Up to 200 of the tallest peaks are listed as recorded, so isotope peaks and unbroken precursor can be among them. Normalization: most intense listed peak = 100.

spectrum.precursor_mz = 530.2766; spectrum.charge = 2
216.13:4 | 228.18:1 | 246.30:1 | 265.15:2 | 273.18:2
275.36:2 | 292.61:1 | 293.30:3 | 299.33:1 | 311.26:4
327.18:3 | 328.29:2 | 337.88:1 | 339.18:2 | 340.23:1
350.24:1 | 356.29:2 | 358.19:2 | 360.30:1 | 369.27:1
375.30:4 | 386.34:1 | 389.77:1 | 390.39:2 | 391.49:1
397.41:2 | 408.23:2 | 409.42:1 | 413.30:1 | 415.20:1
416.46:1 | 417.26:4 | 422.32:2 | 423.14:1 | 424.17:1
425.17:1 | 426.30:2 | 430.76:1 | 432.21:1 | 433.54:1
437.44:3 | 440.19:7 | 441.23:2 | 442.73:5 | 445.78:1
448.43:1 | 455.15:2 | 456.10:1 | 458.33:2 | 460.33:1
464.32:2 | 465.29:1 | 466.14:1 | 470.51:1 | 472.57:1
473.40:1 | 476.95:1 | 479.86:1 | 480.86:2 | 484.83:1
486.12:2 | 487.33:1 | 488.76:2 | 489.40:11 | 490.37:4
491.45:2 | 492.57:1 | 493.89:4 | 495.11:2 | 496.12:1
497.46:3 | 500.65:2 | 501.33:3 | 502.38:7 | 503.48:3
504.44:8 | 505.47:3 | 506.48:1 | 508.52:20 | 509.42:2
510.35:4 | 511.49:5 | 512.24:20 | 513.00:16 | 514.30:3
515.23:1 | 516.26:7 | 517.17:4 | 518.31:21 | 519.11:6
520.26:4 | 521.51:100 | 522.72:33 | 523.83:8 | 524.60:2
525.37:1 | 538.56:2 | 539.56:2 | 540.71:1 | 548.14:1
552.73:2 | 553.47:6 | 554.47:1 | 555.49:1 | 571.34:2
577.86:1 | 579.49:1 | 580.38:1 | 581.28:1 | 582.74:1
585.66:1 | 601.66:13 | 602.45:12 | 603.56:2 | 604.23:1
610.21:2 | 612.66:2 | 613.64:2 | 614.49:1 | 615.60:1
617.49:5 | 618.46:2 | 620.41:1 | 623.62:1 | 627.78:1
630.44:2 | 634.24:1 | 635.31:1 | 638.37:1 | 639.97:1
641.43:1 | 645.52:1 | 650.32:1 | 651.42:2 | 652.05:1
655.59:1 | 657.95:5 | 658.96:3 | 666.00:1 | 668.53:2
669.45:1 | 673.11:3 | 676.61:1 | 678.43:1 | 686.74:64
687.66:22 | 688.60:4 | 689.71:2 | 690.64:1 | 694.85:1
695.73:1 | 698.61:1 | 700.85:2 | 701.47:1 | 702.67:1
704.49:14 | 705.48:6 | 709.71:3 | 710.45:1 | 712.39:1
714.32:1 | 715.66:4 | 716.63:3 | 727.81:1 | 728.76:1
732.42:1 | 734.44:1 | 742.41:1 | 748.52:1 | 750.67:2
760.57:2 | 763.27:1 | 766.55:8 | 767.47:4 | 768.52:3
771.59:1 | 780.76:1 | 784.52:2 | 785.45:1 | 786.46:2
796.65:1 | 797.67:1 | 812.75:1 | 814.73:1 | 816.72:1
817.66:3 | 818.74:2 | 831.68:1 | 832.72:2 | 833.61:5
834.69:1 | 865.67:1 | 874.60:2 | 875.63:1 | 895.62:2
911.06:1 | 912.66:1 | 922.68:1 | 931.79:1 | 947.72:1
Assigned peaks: 375.30 -> y_3 +EAR, 504.44 -> y_4 +E, 617.49 -> y_5 +L, 704.49 -> y_6 +S, 817.66 -> y_7 +I, 426.30 -> b_5-NH3, 521.51 -> parent-H2O 2+, 505.47 -> y_4 isotope, 618.46 -> y_5 isotope, 705.48 -> y_6 isotope
Leading candidate: QGGISLEEAR [almost certain, 99%]
Calculated monoisotopic mass: 1058.5356 Da; Intensity explained: 21%; Cleavages seen: 5 of 9; Neutral mass: 1058.539 Da

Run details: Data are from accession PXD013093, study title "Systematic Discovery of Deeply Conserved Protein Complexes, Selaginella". The analysed material came from Selaginella moellendorffii. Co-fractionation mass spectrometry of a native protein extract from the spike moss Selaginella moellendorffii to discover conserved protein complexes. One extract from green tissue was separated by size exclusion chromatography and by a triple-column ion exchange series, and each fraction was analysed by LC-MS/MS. Sample details: run type: fraction series; material: green tissue; extract: native protein extract, size exclusion chromatography; fraction: SEC fraction 30. The enzyme used for digestion was trypsin. The instrument in this experiment was Orbitrap Fusion Lumos. Fragment tolerance: 0.5 m/z.